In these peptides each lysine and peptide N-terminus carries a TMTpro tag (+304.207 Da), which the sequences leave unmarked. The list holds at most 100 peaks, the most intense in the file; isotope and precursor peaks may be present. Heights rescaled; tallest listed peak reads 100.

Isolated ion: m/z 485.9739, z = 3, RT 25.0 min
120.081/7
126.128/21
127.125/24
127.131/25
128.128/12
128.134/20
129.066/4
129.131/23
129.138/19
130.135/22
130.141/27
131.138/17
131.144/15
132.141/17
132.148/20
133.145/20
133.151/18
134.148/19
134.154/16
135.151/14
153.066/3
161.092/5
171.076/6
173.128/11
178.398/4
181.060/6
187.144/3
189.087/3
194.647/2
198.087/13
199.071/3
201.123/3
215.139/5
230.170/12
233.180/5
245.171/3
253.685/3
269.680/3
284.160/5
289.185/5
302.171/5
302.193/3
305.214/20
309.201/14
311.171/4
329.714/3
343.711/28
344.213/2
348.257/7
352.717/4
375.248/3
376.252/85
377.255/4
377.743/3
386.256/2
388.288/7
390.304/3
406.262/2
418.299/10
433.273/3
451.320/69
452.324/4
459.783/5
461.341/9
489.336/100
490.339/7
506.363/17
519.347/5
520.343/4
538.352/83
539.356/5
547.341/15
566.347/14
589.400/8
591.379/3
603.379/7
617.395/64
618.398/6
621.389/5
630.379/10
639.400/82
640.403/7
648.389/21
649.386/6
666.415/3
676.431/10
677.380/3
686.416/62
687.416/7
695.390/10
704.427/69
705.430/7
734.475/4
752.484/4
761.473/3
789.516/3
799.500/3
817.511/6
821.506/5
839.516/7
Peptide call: ALQSLTSK
Probability: 99%
Chemical formula: C52[13C]14H116N12[15N]4O19 | Error: +3.1 ppm | Matched intensity: 80% | Bonds covered: 7 of 7 | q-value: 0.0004 | Order taken from the database: none
Peak labels:
451.320 → y1
538.352 → y2
269.680 → y2^2
639.400 → y3
752.484 → y4
839.516 → y5
376.252 → b1
489.336 → b2
617.395 → b3
704.427 → b4
817.511 → b5
520.343 → y2-H2O
621.389 → y3-H2O
734.475 → y4-H2O
821.506 → y5-H2O
686.416 → b4-H2O
799.500 → b5-H2O
348.257 → a1
461.341 → a2
589.400 → a3
676.431 → a4
789.516 → a5
161.092 → int. TS-CO
171.076 → int. TS-H2O
173.128 → int. SL-CO
187.144 → int. LT-CO
189.087 → int. TS
201.123 → int. SL
215.139 → int. LT
284.160 → int. SLT-H2O
302.171 → int. SLT
305.214 → tag ion
126.128 → reporter
127.125 → reporter
127.131 → reporter
128.128 → reporter
128.134 → reporter
129.131 → reporter
129.138 → reporter
130.135 → reporter
130.141 → reporter
131.138 → reporter
131.144 → reporter
132.141 → reporter
132.148 → reporter
133.145 → reporter
133.151 → reporter
134.148 → reporter
134.154 → reporter
135.151 → reporter
377.255 → b1 M+1
452.324 → y1 M+1
490.339 → b2 M+1
539.356 → y2 M+1
618.398 → b3 M+1
640.403 → y3 M+1
687.416 → b4-H2O M+1
705.430 → b4 M+1

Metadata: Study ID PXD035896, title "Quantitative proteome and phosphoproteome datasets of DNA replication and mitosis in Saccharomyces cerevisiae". The sample comes from Saccharomyces cerevisiae. Sample details: strain: W303; material: cells; genotype: wild type; medium: YEPD (yeast extract, peptone, glucose); method: TMT isobaric labelling. The protease used was trypsin. The peptide ions were fragmented by HCD.